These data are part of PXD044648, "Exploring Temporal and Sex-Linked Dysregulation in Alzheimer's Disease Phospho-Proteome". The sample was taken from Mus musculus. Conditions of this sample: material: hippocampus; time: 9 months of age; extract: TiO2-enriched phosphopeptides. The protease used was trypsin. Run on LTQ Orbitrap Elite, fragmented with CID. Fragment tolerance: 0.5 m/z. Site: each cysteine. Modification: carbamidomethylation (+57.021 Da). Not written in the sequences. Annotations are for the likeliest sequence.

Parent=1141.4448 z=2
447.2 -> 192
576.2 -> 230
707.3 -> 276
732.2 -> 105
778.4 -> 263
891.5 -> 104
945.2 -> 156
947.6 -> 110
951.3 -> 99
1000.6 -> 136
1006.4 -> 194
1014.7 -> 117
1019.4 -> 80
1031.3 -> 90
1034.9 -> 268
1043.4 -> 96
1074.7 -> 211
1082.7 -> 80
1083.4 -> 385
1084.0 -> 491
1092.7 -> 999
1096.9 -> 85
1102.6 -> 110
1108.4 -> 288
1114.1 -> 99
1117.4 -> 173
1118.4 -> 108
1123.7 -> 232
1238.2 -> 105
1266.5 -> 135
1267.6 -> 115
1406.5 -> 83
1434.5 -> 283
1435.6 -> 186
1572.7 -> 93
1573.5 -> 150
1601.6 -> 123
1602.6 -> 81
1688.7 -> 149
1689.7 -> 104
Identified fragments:
ion	m/z
y4+	447.2
y5+	576.2
y6+	707.3
y7+	778.4
y8+	891.5
y9+	1006.4
y11+	1266.5
y13+	1434.5
y14+	1601.6
y15+	1688.7
b8+	945.2
b13-H3PO4+	1406.5
p-H3PO4++	1092.7
y11+ isotope	1267.6
y13+ isotope	1435.6
y14+ isotope	1602.6
y15+ isotope	1689.7
Candidates, best first:
- S(+79.97)PESLSS(+79.97)PAMEDLAMEWGGK (70%)
- SPES(+79.97)LSS(+79.97)PAMEDLAMEWGGK (15%)
- S(+79.97)PESLS(+79.97)SPAMEDLAMEWGGK (5%)
Protein: Microtubule-associated protein 1A (Map1a, Q9QYR6)